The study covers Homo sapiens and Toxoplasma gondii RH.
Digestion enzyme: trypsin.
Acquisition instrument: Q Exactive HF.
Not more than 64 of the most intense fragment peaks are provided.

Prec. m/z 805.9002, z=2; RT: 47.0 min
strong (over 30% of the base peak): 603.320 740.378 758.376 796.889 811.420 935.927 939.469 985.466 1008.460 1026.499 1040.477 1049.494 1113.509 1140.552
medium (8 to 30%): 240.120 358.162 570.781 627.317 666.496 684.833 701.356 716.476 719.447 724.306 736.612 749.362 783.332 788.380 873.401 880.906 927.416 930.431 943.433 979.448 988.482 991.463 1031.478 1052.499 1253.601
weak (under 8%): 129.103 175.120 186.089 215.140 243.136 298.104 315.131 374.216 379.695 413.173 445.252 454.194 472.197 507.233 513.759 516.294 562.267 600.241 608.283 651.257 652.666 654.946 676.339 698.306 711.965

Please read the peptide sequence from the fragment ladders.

The precursor, m/z 805.9002 with charge state 2+, has neutral mass 1609.786 Da.

y series, reading in from the C-terminus, initial value water plus a proton (19.018):
y1 175.120: +156.102 = R
y3 374.216: +199.096 = perhaps A + Q (order unknown)
y4 445.252: +71.036 = A
y5 516.294: +71.042 = A
y6 603.320: +87.026 = S
y7 740.378: +137.058 = H
y8 811.420: +71.042 = A
y9 939.469: +128.049 = Q
y10 1026.499: +87.030 = S
y11 1140.552: +114.053 = N
MH+ minus the last y ion: 470.24 = a gap, not read here

b ions read from the N-terminal end; the starting point is a proton (1.007):
b2 243.136: +242.129 = perhaps E + L/I, or K + N (order unknown)
b3 358.162: +115.026 = D
b 1008.460: +650.298 = a gap, not read here

From b 358.162, y 1140.552 and the neutral mass: 113.09 = L/I

Result: [242.129 Da]DLNSQAHSAA[199.096 Da]R, incomplete where a mass is shown. Any L could be I.

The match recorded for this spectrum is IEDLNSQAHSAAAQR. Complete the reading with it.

242.129 Da is IE, whose residues add up to 242.127.
199.096 Da is AQ, whose residues add up to 199.096.
The peptide's calculated mass is 1609.781 Da.

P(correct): 99%
Fragment ions: 175.12 = y1 | 215.14 = a2 | 243.14 = b2 | 358.16 = b3 | 374.22 = y3 | 445.25 = y4 | 513.76 = y10^2 | 516.29 = y5 | 562.27 = y11-NH3^2 | 570.78 = y11^2 | 603.32 = y6 | 627.32 = y12^2 | 684.83 = y13^2 | 740.38 = y7 | 749.36 = y14^2 | 796.89 = prec-H2O^2 | 811.42 = y8 | 939.47 = y9 | 991.46 = b9-NH3 | 1008.46 = b9 | 1026.50 = y10 | 1140.55 = y11